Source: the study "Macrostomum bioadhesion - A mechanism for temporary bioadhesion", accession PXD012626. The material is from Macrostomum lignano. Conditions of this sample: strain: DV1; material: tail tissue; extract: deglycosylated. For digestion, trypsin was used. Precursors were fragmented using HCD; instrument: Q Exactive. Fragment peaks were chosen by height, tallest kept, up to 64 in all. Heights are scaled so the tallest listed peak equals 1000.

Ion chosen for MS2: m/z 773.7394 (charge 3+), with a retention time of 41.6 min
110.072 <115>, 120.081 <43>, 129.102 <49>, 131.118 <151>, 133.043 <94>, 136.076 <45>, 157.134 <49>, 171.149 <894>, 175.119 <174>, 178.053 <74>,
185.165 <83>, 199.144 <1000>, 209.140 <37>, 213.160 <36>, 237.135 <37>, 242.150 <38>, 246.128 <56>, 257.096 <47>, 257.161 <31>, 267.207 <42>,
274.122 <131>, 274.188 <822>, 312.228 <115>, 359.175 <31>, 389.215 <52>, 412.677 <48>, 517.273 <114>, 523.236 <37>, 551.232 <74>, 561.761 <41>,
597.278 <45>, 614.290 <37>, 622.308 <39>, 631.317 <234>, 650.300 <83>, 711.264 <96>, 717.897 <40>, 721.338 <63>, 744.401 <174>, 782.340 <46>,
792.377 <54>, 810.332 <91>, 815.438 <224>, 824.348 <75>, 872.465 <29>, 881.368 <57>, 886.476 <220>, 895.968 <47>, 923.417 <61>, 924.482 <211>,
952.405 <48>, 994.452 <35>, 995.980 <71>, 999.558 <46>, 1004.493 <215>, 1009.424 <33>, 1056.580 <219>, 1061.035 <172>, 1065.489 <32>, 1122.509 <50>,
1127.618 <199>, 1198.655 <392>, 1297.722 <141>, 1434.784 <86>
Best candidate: VVIC(+57.02)GGGNGAHVAAGLAALNGADVR (confident)
Molecular formula: C97H163N33O31S
Matched intensity: 80%
Order taken from the database: G6-A10, G21-A22
Assigned peaks:
y1 +R 175.119
y2 +V 274.188
y3 +D 389.215
y5 +GA 517.273
y6 +N 631.317
y7 +L 744.401
y8 +A 815.438
y9 +A 886.476
y10 +L 999.558
y11 +G 1056.580
y12 +A 1127.618
y13 +A 1198.655
y14 +V 1297.722
y15 +H 1434.784
y15(2+) 717.897
y20(2+) 895.968
y21(2+) +G 924.482
y22(2+) +C(+57.02) 1004.493
y23(2+) +I 1061.035
b2 +VV 199.144
b3 +I 312.228
y2-NH3 257.161
y6-NH3 614.290
y22-NH3(2+) 995.980
a2 171.149
int. VI-CO 185.165
int. HV-CO 209.140
int. VI 213.160
int. HV 237.135
int. VAA 242.150
int. IC(+57.02)-CO 246.128
int. IC(+57.02) 274.122
immonium H 110.072
immonium C(cam) 133.043